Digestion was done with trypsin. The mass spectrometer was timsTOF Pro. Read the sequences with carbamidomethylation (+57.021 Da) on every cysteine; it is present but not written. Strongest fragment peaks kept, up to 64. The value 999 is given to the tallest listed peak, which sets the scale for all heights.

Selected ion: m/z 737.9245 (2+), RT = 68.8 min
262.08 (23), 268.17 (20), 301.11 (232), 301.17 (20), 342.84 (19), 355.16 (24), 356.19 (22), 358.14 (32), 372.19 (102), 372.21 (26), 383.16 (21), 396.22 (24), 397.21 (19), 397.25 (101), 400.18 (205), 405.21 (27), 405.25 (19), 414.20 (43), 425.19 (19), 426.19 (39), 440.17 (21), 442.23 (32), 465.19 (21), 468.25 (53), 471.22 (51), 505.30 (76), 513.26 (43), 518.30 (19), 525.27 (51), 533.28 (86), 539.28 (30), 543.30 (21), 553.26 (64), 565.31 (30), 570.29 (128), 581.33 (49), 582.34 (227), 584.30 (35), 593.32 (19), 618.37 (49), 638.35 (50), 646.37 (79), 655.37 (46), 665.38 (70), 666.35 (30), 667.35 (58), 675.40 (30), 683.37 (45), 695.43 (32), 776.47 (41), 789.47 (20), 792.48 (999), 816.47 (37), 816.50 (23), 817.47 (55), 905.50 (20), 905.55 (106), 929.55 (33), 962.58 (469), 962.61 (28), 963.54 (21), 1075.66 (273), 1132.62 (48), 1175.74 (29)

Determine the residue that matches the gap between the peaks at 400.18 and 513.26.
Between the peaks lies a gap of 113.08, matching leucine or isoleucine (L/I), for which the residue mass is 113.08.

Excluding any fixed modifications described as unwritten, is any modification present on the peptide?
No modification to report.

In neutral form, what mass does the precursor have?
Multiplying (m/z − 1.00728) by 2 gives a neutral mass of 1473.834 Da.

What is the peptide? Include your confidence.
ANDVLGLPIGQHLK
ID confidence: secure

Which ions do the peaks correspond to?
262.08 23 n/a
268.17 20 internal-GLP
301.11 232 b3
301.17 20 n/a
342.84 19 n/a
355.16 24 n/a
356.19 22 n/a
358.14 32 n/a
372.19 102 a4
372.21 26 n/a
383.16 21 b4-NH3
396.22 24 internal-PIGQ
397.21 19 n/a
397.25 101 y3
400.18 205 b4
405.21 27 n/a
405.25 19 n/a
414.20 43 n/a
425.19 19 n/a
426.19 39 n/a
440.17 21 n/a
442.23 32 internal-NDVL
465.19 21 n/a
468.25 53 n/a
471.22 51 n/a
505.30 76 n/a
513.26 43 b5
518.30 19 n/a
525.27 51 n/a
533.28 86 internal-PIGQH
539.28 30 n/a
543.30 21 n/a
553.26 64 b6-NH3
565.31 30 y5-NH3
570.29 128 b6
581.33 49 n/a
582.34 227 y5
584.30 35 n/a
593.32 19 n/a
618.37 49 n/a
638.35 50 n/a
646.37 79 internal-PIGQHL
655.37 46 a7
665.38 70 n/a
666.35 30 b7-NH3
667.35 58 n/a
675.40 30 n/a
683.37 45 b7
695.43 32 y6
776.47 41 n/a
789.47 20 n/a
792.48 999 y7
816.47 37 n/a
816.50 23 n/a
817.47 55 n/a
905.50 20 n/a
905.55 106 y8
929.55 33 n/a
962.58 469 y9
962.61 28 n/a
963.54 21 n/a
1075.66 273 y10
1132.62 48 n/a
1175.74 29 n/a

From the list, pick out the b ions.
b3, b4, b5, b6 and b7.